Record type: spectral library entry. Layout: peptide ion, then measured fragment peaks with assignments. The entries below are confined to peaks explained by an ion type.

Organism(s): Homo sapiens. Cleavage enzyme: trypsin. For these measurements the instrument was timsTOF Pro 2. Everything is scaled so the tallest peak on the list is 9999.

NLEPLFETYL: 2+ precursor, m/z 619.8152
944.469/9999 b8
487.257/4951 internal-EPLF
714.376/4619 b6
843.440/4223 b7
588.300/3589 internal-PLFET
927.449/3369 b8-NH3
357.175/2517 b3
882.462/2165 y7
295.167/912 y2
864.455/885 y7-H2O
228.136/795 b2
Estimated confidence: 95%